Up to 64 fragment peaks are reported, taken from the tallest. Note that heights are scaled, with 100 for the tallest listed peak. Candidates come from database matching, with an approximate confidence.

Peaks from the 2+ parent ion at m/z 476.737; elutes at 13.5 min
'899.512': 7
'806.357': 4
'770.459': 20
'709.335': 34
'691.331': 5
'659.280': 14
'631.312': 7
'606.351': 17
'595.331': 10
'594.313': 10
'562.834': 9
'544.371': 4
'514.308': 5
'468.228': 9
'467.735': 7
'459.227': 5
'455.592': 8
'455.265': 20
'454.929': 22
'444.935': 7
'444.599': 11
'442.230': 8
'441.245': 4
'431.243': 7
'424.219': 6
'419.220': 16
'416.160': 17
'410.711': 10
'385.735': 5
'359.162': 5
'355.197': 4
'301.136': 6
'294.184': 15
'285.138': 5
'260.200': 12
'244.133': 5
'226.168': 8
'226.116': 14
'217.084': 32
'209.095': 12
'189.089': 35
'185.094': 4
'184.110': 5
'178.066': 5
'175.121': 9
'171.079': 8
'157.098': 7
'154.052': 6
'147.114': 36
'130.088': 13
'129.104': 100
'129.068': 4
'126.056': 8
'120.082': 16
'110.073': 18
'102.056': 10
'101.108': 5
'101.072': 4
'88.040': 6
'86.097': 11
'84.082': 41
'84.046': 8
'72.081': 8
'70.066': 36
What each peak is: y_1 at 147.11, y_2 at 294.18, y_3 at 431.24, y_4 at 594.31, y_5 at 709.34, y_6++ at 419.22, b_2 at 244.13, b_3 at 359.16, b_5 at 659.28, b_6 at 806.36, y_1-H2O at 129.10, y_1-NH3 at 130.09, y_5-H2O at 691.33, y_6-NH3++ at 410.71, b_2-H2O at 226.12, a_1 at 88.04, parent-H2O++ at 467.74, parent-NH3++ at 468.23, int(DYH) at 416.16, immonium K-NH3 at 84.08, immonium K at 101.11, immonium H at 110.07, immonium F at 120.08
Putative peptide: DKDYHFK (confident)
Molecular formula: C44H61N11O13
Calculated monoisotopic mass: 951.4450 Da
Bond coverage: 6 of 6
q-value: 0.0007
Protein: Nucleophosmin (NPM1, P06748)
Location: 26-32
Species: Homo sapiens
Specificity: one end was not made by the enzyme

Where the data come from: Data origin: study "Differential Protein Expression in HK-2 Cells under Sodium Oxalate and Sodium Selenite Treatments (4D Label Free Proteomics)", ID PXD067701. The sample was sourced from Homo sapiens. Sample details: strain: HK-2; material: cells. The enzyme used for digestion was trypsin. Instrument: Q Exactive, HCD.